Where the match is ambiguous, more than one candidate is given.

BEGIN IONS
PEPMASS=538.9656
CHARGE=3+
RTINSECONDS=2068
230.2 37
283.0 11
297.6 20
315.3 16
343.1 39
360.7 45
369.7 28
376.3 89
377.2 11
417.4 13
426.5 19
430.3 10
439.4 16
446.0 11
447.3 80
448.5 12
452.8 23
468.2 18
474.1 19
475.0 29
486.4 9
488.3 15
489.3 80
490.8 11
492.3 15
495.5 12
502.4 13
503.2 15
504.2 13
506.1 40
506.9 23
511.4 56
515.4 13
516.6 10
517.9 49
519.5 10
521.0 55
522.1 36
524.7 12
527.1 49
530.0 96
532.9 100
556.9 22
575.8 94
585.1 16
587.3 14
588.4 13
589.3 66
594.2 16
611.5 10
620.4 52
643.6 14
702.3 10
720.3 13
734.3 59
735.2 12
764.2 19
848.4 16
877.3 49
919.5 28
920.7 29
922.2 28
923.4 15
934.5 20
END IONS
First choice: (+229.16)-LEEYLGSM(+15.99)AK(+229.16) (very high)
Mods: a TMT 6/10/11-plex tag on the N-terminus, oxidation on M8 and a TMT 6/10/11-plex tag on K10 | Formula: C66[13C]8H121N13[15N]2O22S | Theoretical neutral mass: 1613.8740 Da | Precursor error: +0.6 ppm | Explained intensity: 38% | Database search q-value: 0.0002
Identified fragments: y(1) at 376.3, y(2) at 447.3, y(3) at 594.2, y(5)++ at 369.7, y(6)++ at 426.5, b(1) at 343.1, b(4) at 764.2, b(5) at 877.3, b(5)++ at 439.4, b(6) at 934.5, b(7)++ at 511.4, b(9)++ at 620.4, b(7)-H2O++ at 502.4, b(8)-H2O++ at 575.8, b(5)-H2O++ or y(2)-NH3 at 430.3, prec-H2O+++ at 532.9, y(1) M+1 at 377.2, y(2) M+1 at 448.5

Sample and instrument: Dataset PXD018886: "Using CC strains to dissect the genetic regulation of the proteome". The sample material stems from Mus musculus. Sample details: material: liver; strain: Collaborative Cross inbred strains (mixed); mixed: 10 Collaborative Cross mice of both sexes plus pooled reference channel. The peptides come from proteins digested with trypsin. Spectra from Orbitrap Fusion Lumos, fragmentation method CID. Expect fragment mass errors of up to 0.5 m/z.